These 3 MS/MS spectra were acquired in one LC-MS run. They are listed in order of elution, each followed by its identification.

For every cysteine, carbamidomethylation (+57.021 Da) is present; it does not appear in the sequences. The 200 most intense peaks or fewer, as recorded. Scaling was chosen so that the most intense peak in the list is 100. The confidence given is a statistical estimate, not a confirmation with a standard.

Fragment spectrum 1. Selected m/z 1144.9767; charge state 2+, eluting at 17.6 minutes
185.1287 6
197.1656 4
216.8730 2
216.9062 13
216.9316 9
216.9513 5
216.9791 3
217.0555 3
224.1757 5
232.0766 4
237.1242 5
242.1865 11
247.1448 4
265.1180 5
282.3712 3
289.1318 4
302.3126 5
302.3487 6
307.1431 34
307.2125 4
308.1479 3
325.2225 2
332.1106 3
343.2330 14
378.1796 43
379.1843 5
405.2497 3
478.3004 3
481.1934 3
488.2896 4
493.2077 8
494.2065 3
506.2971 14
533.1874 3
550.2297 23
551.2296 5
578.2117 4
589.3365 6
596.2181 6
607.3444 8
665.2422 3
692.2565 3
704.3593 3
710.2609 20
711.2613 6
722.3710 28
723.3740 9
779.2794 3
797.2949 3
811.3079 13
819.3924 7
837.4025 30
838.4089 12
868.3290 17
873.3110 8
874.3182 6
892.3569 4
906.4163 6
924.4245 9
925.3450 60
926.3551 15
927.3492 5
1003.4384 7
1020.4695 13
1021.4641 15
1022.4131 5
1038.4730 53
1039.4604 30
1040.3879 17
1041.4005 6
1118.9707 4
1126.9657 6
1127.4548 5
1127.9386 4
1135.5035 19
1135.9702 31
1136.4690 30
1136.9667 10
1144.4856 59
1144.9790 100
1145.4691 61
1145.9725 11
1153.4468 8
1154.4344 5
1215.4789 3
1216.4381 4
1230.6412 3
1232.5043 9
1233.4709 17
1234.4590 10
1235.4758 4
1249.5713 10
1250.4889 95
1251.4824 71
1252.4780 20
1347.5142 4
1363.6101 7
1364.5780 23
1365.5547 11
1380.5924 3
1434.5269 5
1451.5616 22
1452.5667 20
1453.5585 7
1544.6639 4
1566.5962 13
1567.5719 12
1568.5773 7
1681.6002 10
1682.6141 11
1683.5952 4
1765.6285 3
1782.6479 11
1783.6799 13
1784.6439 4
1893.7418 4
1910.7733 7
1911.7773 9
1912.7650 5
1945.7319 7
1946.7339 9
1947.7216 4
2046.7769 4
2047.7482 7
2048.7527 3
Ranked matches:
  KLTYTDDSNPNNGGTCGDACK with an M+1 precursor [fairly confident]
Calculated monoisotopic mass: 2286.9481 Da; Backbone bonds with an ion: 18 of 20; Neutral mass: 2287.939 Da (M+1 peak); Stretches of unproven order: K1-L2, C20-K21
What each peak is:
- b2-18, 224.18
- int(AC), 232.08
- int(TY-28), 237.12
- b2, 242.19
- int(TY), 265.12
- y2-18, 289.13
- y2, 307.14
- y2 isotope, 308.15
- b3-18, 325.22
- int(TDD), 332.11
- b3, 343.23
- y3, 378.18
- y3 isotope, 379.18
- a4, 478.30
- int(TYTD), 481.19
- b4-18, 488.29
- y4, 493.21
- y4 isotope, 494.21
- b4, 506.30
- y5, 550.23
- y5 isotope, 551.23
- b5-18, 589.34
- b5, 607.34
- y6-18, 692.26
- b6-18, 704.36
- y6, 710.26
- y6 isotope, 711.26
- b6, 722.37
- b6 isotope, 723.37
- y7, 811.31
- b7-18, 819.39
- b7, 837.40
- b7 isotope, 838.41
- y8, 868.33
- b8-18, 906.42
- b8, 924.42
- y9, 925.35
- y9 isotope, 926.36
- b9-18, 1020.47
- b9-18 isotope, 1021.46
- b9, 1038.47
- parent-17^2, 1135.97
- parent-17^2 isotope, 1136.47
- parent-17^2 2nd isotope, 1136.97
- parent^2, 1144.49
- parent^2 isotope, 1144.98
- y11, 1153.45
- y12-17, 1233.47
- b11, 1249.57
- y12, 1250.49
- y12 isotope, 1251.48
- y12 2nd isotope, 1252.48
- y13-17, 1347.51
- b12, 1363.61
- y14-17, 1434.53
- y14, 1451.56
- y14 isotope, 1452.57
- y14 2nd isotope, 1453.56
- y15, 1566.60
- y16, 1681.60
- y16 isotope, 1682.61
- y17-17, 1765.63
- y17, 1782.65
- b18-17, 1893.74
- b18, 1910.77
- b18 isotope, 1911.78
- b18 2nd isotope, 1912.77
- y18, 1945.73
- y18 isotope, 1946.73
- y18 2nd isotope, 1947.72
- y19, 2046.78

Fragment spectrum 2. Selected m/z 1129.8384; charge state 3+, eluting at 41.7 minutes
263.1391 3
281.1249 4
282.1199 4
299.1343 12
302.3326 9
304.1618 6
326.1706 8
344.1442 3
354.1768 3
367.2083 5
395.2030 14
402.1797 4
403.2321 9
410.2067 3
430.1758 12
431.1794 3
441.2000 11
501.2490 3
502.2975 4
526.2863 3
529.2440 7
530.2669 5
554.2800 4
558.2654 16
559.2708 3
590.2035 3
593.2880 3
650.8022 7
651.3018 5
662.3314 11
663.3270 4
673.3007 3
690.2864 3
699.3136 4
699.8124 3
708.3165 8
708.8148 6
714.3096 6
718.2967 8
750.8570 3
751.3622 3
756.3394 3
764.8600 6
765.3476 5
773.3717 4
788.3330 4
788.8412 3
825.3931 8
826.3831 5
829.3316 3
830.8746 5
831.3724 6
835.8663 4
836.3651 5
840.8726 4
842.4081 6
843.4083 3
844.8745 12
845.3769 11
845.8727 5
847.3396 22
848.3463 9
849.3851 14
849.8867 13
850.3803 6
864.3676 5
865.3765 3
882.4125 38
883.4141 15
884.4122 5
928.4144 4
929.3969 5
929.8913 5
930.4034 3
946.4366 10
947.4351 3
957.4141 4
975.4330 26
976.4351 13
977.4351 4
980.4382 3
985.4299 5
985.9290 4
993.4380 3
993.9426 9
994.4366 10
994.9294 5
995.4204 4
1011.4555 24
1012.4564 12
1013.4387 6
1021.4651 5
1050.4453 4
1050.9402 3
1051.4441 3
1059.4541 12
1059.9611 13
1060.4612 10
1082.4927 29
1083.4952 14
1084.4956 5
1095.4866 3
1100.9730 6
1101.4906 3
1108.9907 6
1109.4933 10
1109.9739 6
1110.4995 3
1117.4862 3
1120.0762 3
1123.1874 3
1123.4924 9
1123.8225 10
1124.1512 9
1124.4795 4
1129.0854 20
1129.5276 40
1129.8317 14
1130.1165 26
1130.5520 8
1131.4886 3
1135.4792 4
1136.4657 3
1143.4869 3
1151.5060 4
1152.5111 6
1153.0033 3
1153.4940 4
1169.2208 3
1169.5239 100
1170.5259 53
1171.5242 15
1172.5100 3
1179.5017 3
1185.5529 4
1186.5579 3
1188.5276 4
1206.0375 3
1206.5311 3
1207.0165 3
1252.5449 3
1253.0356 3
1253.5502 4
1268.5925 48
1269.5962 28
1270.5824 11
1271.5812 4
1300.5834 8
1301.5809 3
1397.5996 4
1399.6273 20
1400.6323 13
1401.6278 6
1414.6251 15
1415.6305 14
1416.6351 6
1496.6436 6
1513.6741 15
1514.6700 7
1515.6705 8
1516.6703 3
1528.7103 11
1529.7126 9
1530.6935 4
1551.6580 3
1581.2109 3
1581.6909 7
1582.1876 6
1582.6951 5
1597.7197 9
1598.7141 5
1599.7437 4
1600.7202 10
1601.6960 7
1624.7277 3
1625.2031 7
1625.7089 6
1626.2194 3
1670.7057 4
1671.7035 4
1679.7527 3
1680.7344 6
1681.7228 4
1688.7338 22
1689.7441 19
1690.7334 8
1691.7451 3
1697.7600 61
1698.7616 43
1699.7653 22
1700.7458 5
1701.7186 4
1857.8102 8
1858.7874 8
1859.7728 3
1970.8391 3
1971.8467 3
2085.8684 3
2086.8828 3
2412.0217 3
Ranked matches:
  HSGLYCEKPIDDLCPSNMVSAEGYCVVER with an M+2 precursor [confident]
Calculated monoisotopic mass: 3384.4883 Da; Backbone bonds with an ion: 26 of 28; Neutral mass: 3386.493 Da (M+2 peak); Stretches of unproven order: P9-I10, E28-R29
What each peak is:
- int(PSN-18), 281.12
- b3, 282.12
- int(PSN), 299.13
- y2, 304.16
- int(PID), 326.17
- int(IDD), 344.14
- a4, 367.21
- b4, 395.20
- y3, 403.23
- int(PSNM), 430.18
- int(PSNM) isotope, 431.18
- int(PIDD), 441.20
- y4, 502.30
- int(PSNMV), 529.24
- int(PIDDL), 554.28
- b5, 558.27
- b5 isotope, 559.27
- b10^2, 593.29
- b11^2, 650.80
- b11^2 isotope, 651.30
- y5, 662.33
- b12-18^2, 699.31
- b12-18^2 isotope, 699.81
- b12^2, 708.32
- b12^2 isotope, 708.81
- int(PIDDLC), 714.31
- b6, 718.30
- b13-17^2, 756.34
- b13^2, 764.86
- y6, 825.39
- b7-18, 829.33
- b14-18^2, 835.87
- b14-17^2, 836.37
- y15-17^2, 840.87
- b14^2, 844.87
- b14^2 isotope, 845.38
- b14^2 2nd isotope, 845.87
- b7, 847.34
- b7 isotope, 848.35
- y15^2, 849.39
- y15^2 isotope, 849.89
- y7, 882.41
- y7 isotope, 883.41
- y7 2nd isotope, 884.41
- y16^2, 929.40
- y16^2 isotope, 929.89
- a8, 947.44
- b8-18, 957.41
- b8, 975.43
- b8 isotope, 976.44
- b8 2nd isotope, 977.44
- b17-17^2, 985.43
- b17-17^2 isotope, 985.93
- y8-18, 993.44
- b17^2, 993.94
- b17^2 isotope, 994.44
- b17^2 2nd isotope, 994.93
- y8, 1011.46
- y8 isotope, 1012.46
- b18-18^2, 1050.45
- b18-18^2 isotope, 1050.94
- b18-18^2 2nd isotope, 1051.44
- b18^2, 1059.45
- b18^2 isotope, 1059.96
- b18^2 2nd isotope, 1060.46
- y9, 1082.49
- y9 isotope, 1083.50
- y9 2nd isotope, 1084.50
- y19^2, 1100.97
- b19^2, 1108.99
- b19^2 isotope, 1109.49
- parent-17^3, 1123.49
- parent-17^3 isotope, 1123.82
- parent-17^3 2nd isotope, 1124.15
- parent-17^3 3rd isotope, 1124.48
- y10-18, 1151.51
- b20^2, 1152.51
- b20^2 isotope, 1153.00
- y10, 1169.52
- y10 isotope, 1170.53
- y10 2nd isotope, 1171.52
- b21-17^2, 1179.50
- y21^2, 1206.04
- y21^2 isotope, 1206.53
- b22^2, 1252.54
- b22^2 isotope, 1253.04
- y11, 1268.59
- y11 isotope, 1269.60
- b11, 1300.58
- b11 isotope, 1301.58
- b12-18, 1397.60
- y12, 1399.63
- y12 isotope, 1400.63
- y12 2nd isotope, 1401.63
- y24^2, 1414.63
- y13-17, 1496.64
- y13, 1513.67
- y13 isotope, 1514.67
- y13 2nd isotope, 1515.67
- y13 3rd isotope, 1516.67
- b13, 1528.71
- b13 isotope, 1529.71
- y27^2, 1581.21
- y14, 1600.72
- y28^2, 1624.73
- y15-18, 1679.75
- y15-17, 1680.73
- b14, 1688.73
- b14 isotope, 1689.74
- b14 2nd isotope, 1690.73
- b14 3rd isotope, 1691.75
- y15, 1697.76
- y15 isotope, 1698.76
- y15 2nd isotope, 1699.77
- y16, 1857.81

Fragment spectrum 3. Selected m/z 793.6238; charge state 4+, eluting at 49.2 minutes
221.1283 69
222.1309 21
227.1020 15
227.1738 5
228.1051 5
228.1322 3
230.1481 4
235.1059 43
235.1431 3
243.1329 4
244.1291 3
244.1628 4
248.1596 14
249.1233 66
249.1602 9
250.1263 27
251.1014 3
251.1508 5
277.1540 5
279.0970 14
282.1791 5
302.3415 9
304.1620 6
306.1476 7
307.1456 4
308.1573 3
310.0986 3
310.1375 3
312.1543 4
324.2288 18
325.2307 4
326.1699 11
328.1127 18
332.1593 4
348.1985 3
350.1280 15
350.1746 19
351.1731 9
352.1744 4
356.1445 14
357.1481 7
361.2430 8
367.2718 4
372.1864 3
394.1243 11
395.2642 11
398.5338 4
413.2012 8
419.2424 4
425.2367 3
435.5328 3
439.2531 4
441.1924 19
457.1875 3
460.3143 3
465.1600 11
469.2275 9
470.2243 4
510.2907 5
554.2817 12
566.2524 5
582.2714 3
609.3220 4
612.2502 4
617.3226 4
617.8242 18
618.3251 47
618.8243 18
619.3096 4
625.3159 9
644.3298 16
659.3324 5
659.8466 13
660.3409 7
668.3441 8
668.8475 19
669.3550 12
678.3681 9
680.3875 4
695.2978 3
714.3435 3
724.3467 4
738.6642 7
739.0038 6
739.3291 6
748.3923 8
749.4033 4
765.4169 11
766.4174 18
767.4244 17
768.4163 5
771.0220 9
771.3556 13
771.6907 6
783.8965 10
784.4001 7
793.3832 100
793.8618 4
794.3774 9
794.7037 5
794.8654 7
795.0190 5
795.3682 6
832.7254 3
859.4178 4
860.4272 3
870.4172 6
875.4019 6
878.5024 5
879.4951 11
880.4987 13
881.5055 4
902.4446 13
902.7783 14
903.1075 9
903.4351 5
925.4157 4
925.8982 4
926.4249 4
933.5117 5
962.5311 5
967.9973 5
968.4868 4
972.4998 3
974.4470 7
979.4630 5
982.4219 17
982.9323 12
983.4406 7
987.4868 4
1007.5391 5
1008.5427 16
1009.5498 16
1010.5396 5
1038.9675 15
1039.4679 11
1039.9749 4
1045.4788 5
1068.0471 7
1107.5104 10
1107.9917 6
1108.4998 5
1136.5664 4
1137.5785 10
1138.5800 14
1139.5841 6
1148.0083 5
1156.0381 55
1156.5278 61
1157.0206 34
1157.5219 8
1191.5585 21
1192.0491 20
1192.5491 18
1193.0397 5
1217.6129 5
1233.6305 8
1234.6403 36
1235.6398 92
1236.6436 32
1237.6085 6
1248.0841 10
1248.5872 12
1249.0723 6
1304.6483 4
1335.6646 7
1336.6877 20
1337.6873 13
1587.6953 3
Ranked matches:
  AYDDPIIAPHINFDVVEEYRAECGGYR with an M+2 precursor [confident]
Calculated monoisotopic mass: 3168.4611 Da; Backbone bonds with an ion: 15 of 26; Neutral mass: 3170.466 Da (M+2 peak); Stretches of unproven order: A1-Y2, F13-D14, Y19-E22, C23-R27
What each peak is:
- b2, 235.11
- int(IAP), 282.18
- int(PII), 324.23
- int(PII) isotope, 325.23
- int(DPI), 326.17
- int(DDP), 328.11
- b3, 350.13
- int(YDD), 394.12
- int(PIIA), 395.26
- int(IAPH), 419.24
- int(DPII), 439.25
- b4, 465.16
- y9^2, 566.25
- y5, 612.25
- y11^2, 695.30
- y18^3, 738.66
- y18^3 isotope, 739.00
- y19^3, 771.02
- y19^3 isotope, 771.36
- y19^3 2nd isotope, 771.69
- b8, 859.42
- b8 isotope, 860.43
- y23^3, 902.44
- y23^3 isotope, 902.78
- y23^3 2nd isotope, 903.11
- y23^3 3rd isotope, 903.44
- y15^2, 925.42
- y16^2, 982.42
- y16^2 isotope, 982.93
- y16^2 2nd isotope, 983.44
- y17^2, 1038.97
- y17^2 isotope, 1039.47
- y17^2 2nd isotope, 1039.97
- y18^2, 1107.51
- y19^2, 1156.04
- y20^2, 1191.56
- y21^2, 1248.08
- y21^2 isotope, 1248.59
- y22^2, 1304.65
- y13, 1587.70

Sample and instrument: In terms of species, the sample is from Giardia duodenalis assemblage B. Sample details: strain: WBC6; material: trophozoites; genotype: wild type (untransfected); medium: modified TYI-S-33. Protease for the digest: trypsin. Mass spectrometer Q Exactive HF, fragmentation HCD.